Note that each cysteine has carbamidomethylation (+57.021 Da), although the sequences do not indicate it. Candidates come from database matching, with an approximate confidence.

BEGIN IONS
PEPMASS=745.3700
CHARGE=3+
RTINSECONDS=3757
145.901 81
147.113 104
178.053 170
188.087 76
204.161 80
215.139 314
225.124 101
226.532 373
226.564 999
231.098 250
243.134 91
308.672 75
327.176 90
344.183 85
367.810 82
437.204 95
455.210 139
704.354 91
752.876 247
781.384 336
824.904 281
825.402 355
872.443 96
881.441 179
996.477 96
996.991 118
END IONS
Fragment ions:
147.113 → y1+ +K
704.354 → y12++
752.876 → y13++ +P
781.384 → y14++ +G
824.904 → y15++ +S
881.441 → y16++ +L
996.477 → y18++ +TE
243.134 → b2+ +EL
344.183 → b3+ +T
872.443 → y16-H2O++
225.124 → b2-H2O+
455.210 → b4-H2O+
215.139 → a2+
231.098 → TE internal
825.402 → y15++ isotope
Best hit: ELTELSGPSGNEDNVREFIK (0.90)
PTMs: none
Chemical formula: C95H152N26O36
Calculated mass: 2233.0863 Da
Explained intensity: 55%
Precursor neutral mass: 2233.088 Da

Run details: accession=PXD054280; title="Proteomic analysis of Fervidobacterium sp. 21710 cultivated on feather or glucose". Experimental condition: organism: Fervidobacterium sp; strain: DSM 21710; genome: CP126500. Digestion was done with trypsin. Spectra from Orbitrap Exploris 480.